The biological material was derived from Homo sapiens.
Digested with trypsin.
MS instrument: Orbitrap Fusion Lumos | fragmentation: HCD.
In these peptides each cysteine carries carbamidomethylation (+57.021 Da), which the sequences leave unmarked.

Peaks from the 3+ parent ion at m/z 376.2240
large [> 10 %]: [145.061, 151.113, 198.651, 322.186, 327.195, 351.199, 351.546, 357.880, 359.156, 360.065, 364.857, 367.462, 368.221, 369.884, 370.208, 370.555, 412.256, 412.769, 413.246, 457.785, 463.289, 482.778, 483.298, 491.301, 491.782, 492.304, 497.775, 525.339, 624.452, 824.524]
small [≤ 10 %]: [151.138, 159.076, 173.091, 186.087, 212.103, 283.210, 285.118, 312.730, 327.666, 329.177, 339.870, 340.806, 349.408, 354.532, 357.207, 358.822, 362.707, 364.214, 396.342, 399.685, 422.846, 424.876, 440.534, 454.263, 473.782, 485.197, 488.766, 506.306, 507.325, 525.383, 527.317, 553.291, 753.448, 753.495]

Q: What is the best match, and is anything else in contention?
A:
1. GSGTAEVELK[+4.0251]K[+4.0251] - 0.99

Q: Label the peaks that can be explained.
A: 145.061 (b2) | 151.138 (y1) | 285.118 (b4-H2O) | 312.730 (y5(2+)) | 359.156 (GTAE internal) | 396.342 (y3) | 412.769 (y7(2+)) | 463.289 (y8(2+)) | 485.197 (b6-H2O) | 488.766 (b10(2+)) | 525.383 (y4) | 624.452 (y5) | 753.495 (y6) | 824.524 (y7)